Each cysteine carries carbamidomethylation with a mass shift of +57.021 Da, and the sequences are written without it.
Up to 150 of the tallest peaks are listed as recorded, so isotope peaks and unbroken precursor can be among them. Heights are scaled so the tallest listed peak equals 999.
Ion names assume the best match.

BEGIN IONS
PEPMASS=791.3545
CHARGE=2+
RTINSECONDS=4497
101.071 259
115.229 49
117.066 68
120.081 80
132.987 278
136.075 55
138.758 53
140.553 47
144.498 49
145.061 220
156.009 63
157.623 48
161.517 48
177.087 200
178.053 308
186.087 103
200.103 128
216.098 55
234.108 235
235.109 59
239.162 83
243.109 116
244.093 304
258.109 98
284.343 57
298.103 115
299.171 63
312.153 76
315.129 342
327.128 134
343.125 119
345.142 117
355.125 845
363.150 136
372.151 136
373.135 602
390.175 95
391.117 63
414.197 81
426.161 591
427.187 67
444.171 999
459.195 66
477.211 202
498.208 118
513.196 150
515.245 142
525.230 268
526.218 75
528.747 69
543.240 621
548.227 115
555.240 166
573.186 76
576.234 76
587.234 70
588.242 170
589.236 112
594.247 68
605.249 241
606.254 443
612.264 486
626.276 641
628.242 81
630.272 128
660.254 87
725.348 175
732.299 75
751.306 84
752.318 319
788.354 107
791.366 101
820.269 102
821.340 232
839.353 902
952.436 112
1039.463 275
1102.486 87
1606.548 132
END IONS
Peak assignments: 444.171 -> b4; 839.353 -> y9; 355.125 -> b3-18; 543.240 -> b5; 373.135 -> b3; 426.161 -> b4-18; 612.264 -> b6-18; 315.129 -> internal DQA; 752.318 -> y8; 244.093 -> internal DQ; 1039.463 -> y11; 525.230 -> b5-18; 101.071 -> Imm-Q; 605.249 -> y7; 234.108 -> y3; 821.340 -> y9-18; 145.061 -> internal GS; 177.087 -> y2; 725.348 -> b7-18; 515.245 -> a5; 363.150 -> y4; 372.151 -> internal GGQE; 200.103 -> internal QA; 630.272 -> b6; 345.142 -> a3; 243.109 -> internal GGQ; 548.227 -> y6; 952.436 -> y10; 186.087 -> internal GQ; 258.109 -> internal QE; 390.175 -> internal FGGQ; 414.197 -> internal DQAV; 120.081 -> Imm-F; 526.218 -> b5-17; 587.234 -> y7-18; 117.066 -> internal GS-28; 299.171 -> internal QAV; 235.109 -> internal SF; 216.098 -> y3-18
Top hit: EDQAVSISFGGQEGSA (0.99)
PTMs: none
Monoisotopic mass: 1580.6954 Da
Error: -0.6 ppm
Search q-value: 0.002

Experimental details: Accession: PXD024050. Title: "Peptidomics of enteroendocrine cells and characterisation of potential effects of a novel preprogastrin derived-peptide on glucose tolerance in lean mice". Sample organism: Mus musculus. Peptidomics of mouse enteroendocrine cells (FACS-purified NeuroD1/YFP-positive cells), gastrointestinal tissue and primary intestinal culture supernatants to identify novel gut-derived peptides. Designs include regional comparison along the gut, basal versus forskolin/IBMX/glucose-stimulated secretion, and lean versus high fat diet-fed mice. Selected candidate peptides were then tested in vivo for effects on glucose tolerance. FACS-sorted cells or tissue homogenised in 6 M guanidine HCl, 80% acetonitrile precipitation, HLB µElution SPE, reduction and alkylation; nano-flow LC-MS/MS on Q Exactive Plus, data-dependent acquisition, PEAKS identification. Note that the peptides were measured with no protease digestion.